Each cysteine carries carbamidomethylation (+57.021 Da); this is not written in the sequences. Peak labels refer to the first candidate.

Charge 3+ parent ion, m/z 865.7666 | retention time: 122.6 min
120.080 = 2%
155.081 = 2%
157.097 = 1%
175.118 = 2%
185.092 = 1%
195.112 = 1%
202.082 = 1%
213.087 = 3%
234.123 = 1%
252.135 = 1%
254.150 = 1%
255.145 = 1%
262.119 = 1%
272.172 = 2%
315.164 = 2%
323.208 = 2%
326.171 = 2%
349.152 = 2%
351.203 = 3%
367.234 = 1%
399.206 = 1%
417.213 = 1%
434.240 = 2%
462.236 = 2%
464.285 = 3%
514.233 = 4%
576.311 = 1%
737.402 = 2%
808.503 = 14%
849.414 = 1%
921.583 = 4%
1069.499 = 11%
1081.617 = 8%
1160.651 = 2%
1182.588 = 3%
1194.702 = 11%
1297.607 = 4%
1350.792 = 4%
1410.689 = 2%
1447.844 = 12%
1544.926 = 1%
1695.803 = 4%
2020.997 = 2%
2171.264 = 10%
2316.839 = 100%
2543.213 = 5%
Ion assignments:
* 175.118 = y1 +R
* 576.311 = y5
* 1069.499 = y10
* 1182.588 = y11 +L
* 1297.607 = y12 +D
* 1410.689 = y13 +I
* 1695.803 = y16 +PGM
* 2020.997 = y19 +PDL
* 315.164 = b3 +LSN
* 462.236 = b4 +F
* 434.240 = a4
* 120.080 = F immonium
Candidate: LSNFLPDLPGMIDLPGSHDNSSLR 0.90
PTMs: none | Molecular formula: C113H179N31O37S | Precursor error: -0.7 ppm | Bond coverage: 10 of 23 | Stretches of unproven order: L1-N3, P6-L8, P9-M11, P15-D19, N20-L23
Probable co-eluting peptide: VSPPGVLCLPVLNIPR/2 at m/z 866.00, with y2 272.172, y7 808.503, y8 921.583, y9 1081.617, y10 1194.702, y12 1350.792, y13 1447.844

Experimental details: Sample source (organism): Rattus norvegicus. For digestion, trypsin was used. Data were collected on Q Exactive.